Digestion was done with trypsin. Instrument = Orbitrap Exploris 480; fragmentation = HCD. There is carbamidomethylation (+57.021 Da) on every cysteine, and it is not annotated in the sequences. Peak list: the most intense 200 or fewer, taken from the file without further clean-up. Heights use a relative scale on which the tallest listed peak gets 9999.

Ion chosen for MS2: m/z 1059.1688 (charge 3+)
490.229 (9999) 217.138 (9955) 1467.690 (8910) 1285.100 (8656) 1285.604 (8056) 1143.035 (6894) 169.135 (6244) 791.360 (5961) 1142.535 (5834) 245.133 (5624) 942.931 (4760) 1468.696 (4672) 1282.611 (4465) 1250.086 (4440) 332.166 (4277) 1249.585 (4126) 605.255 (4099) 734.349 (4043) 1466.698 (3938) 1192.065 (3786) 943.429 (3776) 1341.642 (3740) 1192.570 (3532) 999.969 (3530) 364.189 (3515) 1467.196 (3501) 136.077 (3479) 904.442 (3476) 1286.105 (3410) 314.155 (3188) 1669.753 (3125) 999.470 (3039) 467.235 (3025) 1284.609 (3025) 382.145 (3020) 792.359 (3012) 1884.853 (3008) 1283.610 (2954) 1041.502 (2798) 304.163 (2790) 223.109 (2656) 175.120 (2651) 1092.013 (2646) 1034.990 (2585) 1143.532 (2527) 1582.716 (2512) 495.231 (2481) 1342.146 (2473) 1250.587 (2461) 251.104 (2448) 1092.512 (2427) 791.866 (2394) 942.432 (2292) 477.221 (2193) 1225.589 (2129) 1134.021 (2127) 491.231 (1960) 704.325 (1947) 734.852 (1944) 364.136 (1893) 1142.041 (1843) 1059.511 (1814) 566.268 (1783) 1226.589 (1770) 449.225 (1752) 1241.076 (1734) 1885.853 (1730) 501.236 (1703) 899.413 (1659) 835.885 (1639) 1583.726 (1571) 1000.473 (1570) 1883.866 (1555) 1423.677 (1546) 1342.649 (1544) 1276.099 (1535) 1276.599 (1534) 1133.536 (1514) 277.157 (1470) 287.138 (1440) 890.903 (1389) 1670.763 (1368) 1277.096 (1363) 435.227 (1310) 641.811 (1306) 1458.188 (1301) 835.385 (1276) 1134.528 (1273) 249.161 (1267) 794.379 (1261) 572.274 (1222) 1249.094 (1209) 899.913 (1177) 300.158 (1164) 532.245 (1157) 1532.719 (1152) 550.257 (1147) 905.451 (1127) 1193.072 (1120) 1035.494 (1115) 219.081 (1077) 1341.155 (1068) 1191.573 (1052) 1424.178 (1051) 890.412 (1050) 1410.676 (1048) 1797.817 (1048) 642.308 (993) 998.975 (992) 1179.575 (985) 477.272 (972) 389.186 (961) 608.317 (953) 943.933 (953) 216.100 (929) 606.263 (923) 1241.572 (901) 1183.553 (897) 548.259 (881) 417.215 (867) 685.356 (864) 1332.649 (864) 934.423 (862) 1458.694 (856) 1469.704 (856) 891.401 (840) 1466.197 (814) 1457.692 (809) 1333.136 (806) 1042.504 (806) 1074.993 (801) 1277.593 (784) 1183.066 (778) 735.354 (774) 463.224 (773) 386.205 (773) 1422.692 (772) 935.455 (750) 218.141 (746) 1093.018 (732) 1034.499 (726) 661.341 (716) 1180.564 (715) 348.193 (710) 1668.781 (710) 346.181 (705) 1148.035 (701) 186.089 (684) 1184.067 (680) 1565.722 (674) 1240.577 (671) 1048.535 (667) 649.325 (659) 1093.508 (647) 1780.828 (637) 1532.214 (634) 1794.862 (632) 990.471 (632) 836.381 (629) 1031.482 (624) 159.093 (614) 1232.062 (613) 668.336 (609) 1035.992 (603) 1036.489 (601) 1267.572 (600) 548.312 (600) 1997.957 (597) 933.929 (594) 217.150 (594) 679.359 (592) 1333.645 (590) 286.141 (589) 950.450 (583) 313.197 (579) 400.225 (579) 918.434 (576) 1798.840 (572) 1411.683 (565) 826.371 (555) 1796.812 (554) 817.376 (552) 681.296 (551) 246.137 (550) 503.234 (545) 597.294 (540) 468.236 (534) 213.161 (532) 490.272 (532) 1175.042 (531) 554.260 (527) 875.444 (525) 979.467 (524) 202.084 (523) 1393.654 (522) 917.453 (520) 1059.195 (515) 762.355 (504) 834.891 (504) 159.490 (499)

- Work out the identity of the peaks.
  136.08 [immonium Y], 175.12 [y1], 186.09 [int NA], 202.08 [int SN], 216.10 [int TN], 217.14 [a2], 218.14 [a2 13C], 219.08 [int MS], 223.11 [int SY-28], 245.13 [b2], 246.14 [b2 13C], 249.16 [int YL-28], 251.10 [int SY], 277.16 [int YL], 286.14 [int ADV], 287.14 [y2-17], 300.16 [int LAD], 304.16 [y2], 314.16 [b3-18], 332.17 [b3], 346.18 [int SYL-18], 348.19 [int YLA], 364.14 [int MSY-18], 364.19 [int SYL], 382.15 [int MSY], 386.21 [int VTNA], 435.23 [int SYLA], 463.22 [int YLAD], 467.24 [a4], 468.24 [a4 13C], 477.22 [b4-18], 490.23 [y4], 491.23 [y4 13C], 495.23 [b4], 605.26 [y5], 606.26 [y5 13C], 608.32 [b5], 641.81 [y12^2], 642.31 [y12^2 13C], 661.34 [b6-18], 679.36 [b6], 704.33 [y6], 734.35 [y14^2], 734.85 [y14^2 13C], 735.35 [y14^2 13C2], 791.36 [y7], 792.36 [y7 13C], 794.38 [b7], 826.37 [y16-17^2], 834.89 [y16^2], 875.44 [b8-18], 890.41 [y17-17^2], 904.44 [y8], 905.45 [y8 13C], 933.93 [y18-17^2], 934.42 [y18-17^2 13C], 942.43 [y18^2], 942.93 [y18^2 13C], 943.43 [y18^2 13C2], 943.93 [y18^2 13C3], 990.47 [y19-17^2], 998.98 [y19^2], 1034.50 [y20^2], 1041.50 [y9], 1042.50 [y9 13C], 1133.54 [y22-17^2], 1142.04 [y22^2], 1179.58 [b11], 1183.07 [y23-17^2], 1191.57 [y23^2], 1225.59 [y11], 1226.59 [y11 13C], 1240.58 [y24-17^2], 1241.08 [y24-17^2 13C], 1241.57 [y24-17^2 13C2], 1249.09 [y24^2], 1276.10 [y25-17^2], 1276.60 [y25-17^2 13C], 1277.10 [y25-17^2 13C2], 1277.59 [y25-17^2 13C3], 1282.61 [y12], 1283.61 [y12 13C], 1284.61 [y25^2], 1285.10 [y25^2 13C], 1285.60 [y25^2 13C2], 1286.11 [y25^2 13C3], 1341.16 [y26^2], 1393.65 [y13-17], 1410.68 [y13], 1411.68 [y13 13C], 1422.69 [y27^2], 1457.69 [y28-17^2], 1458.19 [y28-17^2 13C], 1458.69 [y28-17^2 13C2], 1466.20 [y28^2], 1467.69 [y14], 1468.70 [y14 13C], 1469.70 [y14 13C2], 1668.78 [y16], 1796.81 [y17], 1797.82 [y17 13C], 1883.87 [y18]

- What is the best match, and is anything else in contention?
  IMSYLADVTNALSQSNGQGPSHLSVDGEER [0.99]

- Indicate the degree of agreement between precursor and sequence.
  Calculated m/z 1059.1702 implies an error of -1.3 ppm.